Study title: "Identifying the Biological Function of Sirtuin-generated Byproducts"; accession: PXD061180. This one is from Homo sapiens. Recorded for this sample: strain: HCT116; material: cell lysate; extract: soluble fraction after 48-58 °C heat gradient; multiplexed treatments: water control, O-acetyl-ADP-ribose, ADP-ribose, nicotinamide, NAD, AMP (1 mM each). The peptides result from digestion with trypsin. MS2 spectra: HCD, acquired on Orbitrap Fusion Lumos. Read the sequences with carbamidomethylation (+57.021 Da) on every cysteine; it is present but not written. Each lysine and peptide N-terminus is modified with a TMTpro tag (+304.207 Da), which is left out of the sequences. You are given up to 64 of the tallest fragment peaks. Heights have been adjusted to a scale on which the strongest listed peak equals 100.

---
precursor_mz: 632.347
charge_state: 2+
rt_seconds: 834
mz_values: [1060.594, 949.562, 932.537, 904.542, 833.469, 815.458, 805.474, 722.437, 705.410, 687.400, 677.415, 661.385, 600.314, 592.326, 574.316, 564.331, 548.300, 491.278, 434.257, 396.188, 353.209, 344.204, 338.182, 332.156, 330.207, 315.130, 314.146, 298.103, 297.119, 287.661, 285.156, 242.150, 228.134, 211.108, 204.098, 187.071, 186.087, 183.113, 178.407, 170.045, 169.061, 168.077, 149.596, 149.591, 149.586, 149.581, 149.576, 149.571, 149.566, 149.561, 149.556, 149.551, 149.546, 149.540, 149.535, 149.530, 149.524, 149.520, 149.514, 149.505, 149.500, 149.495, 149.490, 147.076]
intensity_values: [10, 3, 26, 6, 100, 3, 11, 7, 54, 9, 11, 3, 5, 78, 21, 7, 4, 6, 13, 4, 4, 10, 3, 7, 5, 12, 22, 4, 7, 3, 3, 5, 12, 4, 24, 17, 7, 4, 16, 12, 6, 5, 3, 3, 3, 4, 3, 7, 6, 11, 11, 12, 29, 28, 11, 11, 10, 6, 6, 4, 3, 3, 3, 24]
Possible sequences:
1) EGTIQVQGQ | 99%
Elemental formula: C47[13C]7H91N13[15N]2O19
Bond coverage: 8 of 8
From protein: Putative protein-lysine deacylase ABHD14B (ABHD14B, Q96IU4)
Protein positions: 9-17
Taxon: Homo sapiens
Neutral mass: 1262.679 Da
Specificity: one end was not made by the enzyme
Peak assignments: 833.469 -> b5; 592.326 -> b3; 705.410 -> b4; 932.537 -> b6; 204.098 -> y2; 147.076 -> y1; 314.146 -> y3-H2O; 574.316 -> b3-H2O; 187.071 -> y2-NH3; 434.257 -> b1; 228.134 -> internal-QV; 315.130 -> y3-NH3; 677.415 -> a4; 805.474 -> a5; 1060.594 -> b7; 687.400 -> b4-H2O; 186.087 -> y2-H2O; 332.156 -> y3; 564.331 -> a3; 491.278 -> b2; 904.542 -> a6; 242.150 -> internal-IQ; 815.458 -> b5-H2O; 285.156 -> internal-VQG